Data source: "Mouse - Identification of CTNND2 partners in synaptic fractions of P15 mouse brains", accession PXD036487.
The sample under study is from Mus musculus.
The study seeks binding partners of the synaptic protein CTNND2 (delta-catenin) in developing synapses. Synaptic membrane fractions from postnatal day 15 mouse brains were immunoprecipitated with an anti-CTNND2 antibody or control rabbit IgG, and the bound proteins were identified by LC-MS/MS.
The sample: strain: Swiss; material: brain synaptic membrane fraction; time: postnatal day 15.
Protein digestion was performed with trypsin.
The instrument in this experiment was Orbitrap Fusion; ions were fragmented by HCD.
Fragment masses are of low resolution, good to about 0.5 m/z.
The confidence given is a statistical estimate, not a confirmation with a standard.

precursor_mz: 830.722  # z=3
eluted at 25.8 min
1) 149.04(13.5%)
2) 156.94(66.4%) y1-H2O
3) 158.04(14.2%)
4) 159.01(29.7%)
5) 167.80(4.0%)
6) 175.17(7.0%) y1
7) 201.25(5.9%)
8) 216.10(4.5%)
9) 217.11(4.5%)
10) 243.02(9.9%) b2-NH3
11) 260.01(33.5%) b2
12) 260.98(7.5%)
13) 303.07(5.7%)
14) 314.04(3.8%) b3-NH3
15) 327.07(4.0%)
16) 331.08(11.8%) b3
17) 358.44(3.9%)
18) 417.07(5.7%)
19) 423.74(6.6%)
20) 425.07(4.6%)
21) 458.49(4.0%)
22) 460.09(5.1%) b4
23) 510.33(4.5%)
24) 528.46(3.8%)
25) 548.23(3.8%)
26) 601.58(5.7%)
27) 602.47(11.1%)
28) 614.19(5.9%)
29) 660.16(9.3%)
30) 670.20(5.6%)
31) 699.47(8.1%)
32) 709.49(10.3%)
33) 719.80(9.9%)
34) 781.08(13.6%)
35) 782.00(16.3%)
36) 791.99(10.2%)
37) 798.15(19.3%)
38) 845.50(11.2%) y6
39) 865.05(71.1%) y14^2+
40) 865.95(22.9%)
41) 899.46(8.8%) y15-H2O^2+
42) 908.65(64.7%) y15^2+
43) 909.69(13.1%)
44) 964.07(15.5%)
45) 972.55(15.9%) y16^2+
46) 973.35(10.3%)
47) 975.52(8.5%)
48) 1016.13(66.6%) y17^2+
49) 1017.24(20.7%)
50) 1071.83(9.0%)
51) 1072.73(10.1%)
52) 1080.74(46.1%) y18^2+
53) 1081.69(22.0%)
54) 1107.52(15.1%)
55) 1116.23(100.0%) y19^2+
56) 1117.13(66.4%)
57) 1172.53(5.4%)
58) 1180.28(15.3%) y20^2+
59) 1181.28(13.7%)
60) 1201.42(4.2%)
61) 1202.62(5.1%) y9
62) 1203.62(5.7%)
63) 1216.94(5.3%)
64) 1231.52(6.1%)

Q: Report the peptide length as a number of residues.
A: 21 amino acid residues.

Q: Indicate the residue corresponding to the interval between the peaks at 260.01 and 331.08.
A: The separation is 71.07, consistent with alanine (A) at residue mass 71.04.

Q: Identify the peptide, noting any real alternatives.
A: MQAESQSPTNVDLEDKEREQR
P(correct): 0.99

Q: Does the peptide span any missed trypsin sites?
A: 2 (after K16 and R18).

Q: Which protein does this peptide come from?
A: 182 kDa tankyrase-1-binding protein (Tnks1bp1, P58871), residues 1057 to 1077.